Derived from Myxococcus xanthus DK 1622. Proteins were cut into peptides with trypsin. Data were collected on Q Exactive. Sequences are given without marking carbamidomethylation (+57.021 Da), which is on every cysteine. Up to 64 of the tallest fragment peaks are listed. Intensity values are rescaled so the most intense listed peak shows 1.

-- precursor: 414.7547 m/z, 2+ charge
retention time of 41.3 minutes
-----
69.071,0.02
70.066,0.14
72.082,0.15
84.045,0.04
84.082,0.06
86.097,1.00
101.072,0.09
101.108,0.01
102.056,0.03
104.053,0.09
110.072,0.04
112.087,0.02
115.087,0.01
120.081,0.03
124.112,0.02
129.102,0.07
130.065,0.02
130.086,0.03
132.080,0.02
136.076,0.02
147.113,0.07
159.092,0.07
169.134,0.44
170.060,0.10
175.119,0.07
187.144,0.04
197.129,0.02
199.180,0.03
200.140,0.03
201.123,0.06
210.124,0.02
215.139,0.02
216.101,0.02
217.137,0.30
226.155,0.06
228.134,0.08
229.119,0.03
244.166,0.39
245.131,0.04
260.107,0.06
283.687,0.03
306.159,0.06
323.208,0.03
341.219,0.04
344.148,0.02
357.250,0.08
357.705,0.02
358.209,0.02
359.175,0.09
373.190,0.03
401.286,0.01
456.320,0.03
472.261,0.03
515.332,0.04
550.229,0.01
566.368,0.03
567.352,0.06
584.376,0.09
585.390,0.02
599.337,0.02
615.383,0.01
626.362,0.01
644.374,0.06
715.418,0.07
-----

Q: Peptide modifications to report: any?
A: No, none to report.

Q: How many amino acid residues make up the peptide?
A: Length: 7 residues.

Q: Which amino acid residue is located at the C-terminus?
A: K, that is, lysine.

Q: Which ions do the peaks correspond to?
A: 147.113 -> y1, 244.166 -> y2, 357.250 -> y3, 456.320 -> y4, 584.376 -> y5, 715.418 -> y6, 358.209 -> y6 2+, 245.131 -> b2, 373.190 -> b3, 472.261 -> b4, 129.102 -> y1-H2O, 130.086 -> y1-NH3, 226.155 -> y2-H2O, 567.352 -> y5-NH3, 217.137 -> a2, 200.140 -> int. QV-CO, 228.134 -> int. QV, 260.107 -> int. MQ, 341.219 -> int. QVL, 359.175 -> int. MQV, 70.066 -> P immonium, 72.082 -> V immonium, 84.045 -> Q-NH3 immonium, 84.082 -> K-NH3 immonium, 86.097 -> L/I immonium, 101.072 -> Q immonium, 101.108 -> K immonium, 104.053 -> M immonium

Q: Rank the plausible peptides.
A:
1. LMQVLPK	confident

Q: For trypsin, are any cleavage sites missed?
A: Count: 0.